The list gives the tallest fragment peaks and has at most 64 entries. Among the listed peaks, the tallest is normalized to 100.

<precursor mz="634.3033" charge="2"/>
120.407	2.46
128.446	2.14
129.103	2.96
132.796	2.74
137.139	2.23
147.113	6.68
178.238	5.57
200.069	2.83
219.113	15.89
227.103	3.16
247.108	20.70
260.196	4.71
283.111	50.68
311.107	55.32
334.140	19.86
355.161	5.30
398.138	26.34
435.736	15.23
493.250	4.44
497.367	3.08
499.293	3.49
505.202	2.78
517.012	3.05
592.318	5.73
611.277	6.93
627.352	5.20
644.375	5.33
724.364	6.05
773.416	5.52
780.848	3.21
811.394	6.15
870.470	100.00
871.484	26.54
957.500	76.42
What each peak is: 147.113: y1 +K, 260.196: y2 +I, 644.375: y5 +QQQ, 773.416: y6 +E, 870.470: y7 +P, 435.736: y7²⁺, 957.500: y8 +S, 311.107: b2 +M(+15.99)Y, 398.138: b3 +S, 129.103: y1-H2O, 499.293: y4-NH3, 627.352: y5-NH3, 247.108: b2-CH4SO, 334.140: b3-CH4SO, 283.111: a2, 227.103: int. PE, 355.161: int. PEQ, 611.277: int. PEQQQ, 724.364: int. PEQQQI
Possible identities:
  M(+15.99)YSPEQQQIK | very strong
Modifications: oxidation on M1
Calculated monoisotopic mass: 1266.5914 Da
Matched intensity: 83%
Backbone bonds with an ion: 6 of 9
Taxon: Trichoplusia ni
Stretches of unproven order: M1-Y2

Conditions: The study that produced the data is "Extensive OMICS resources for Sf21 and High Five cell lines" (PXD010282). Species in the dataset: Spodoptera frugiperda and Trichoplusia ni. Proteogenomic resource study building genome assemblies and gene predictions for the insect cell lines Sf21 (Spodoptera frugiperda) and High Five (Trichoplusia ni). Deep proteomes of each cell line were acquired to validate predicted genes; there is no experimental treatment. Sample details: strain: High Five; material: cells; extract: tryptic peptides, high pH reversed-phase prefractionated; method: MaxQuant Andromeda peak list, HCD FTMS. Digestion was done with trypsin. Fragment m/z values are singly charged equivalents where a charge could be assigned, and as recorded otherwise.